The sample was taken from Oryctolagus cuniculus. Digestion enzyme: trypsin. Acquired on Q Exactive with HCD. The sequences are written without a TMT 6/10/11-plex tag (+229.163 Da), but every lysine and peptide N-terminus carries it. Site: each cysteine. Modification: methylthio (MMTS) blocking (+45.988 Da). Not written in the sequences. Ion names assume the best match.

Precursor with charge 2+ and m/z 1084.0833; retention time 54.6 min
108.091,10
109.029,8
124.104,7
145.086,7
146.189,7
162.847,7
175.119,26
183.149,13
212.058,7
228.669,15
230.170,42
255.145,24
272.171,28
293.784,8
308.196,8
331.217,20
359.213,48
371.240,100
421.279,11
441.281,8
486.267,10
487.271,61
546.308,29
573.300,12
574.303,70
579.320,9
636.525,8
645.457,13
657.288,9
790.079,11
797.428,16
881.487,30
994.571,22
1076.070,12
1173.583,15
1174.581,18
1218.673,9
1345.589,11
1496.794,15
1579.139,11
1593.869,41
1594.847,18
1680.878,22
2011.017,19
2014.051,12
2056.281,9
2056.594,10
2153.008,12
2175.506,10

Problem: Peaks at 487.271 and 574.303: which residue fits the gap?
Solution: Gap: 87.032 | Match: serine (S) | Residue mass: 87.032

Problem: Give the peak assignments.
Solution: 175.119 y1 +R, 272.171 y2 +P, 371.240 y3 +V, 486.267 y4 +D, 573.300 y5 +S, 1173.583 y11, 1496.794 y14 +PLI, 1593.869 y15 +P, 797.428 y15^2, 1680.878 y16 +S, 359.213 b1 +E, 487.271 b2 +Q, 574.303 b3 +S, 881.487 b6 +PPL, 994.571 b7 +I, 1594.847 b13, 255.145 y2-NH3, 331.217 a1, 546.308 a3, 308.196 internal-PPL, 421.279 internal-PPLI, 230.170 intact tag, 1174.581 y11 M+1

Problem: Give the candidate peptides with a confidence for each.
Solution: EQSPPLIGQQSTVSDVPR, 0.99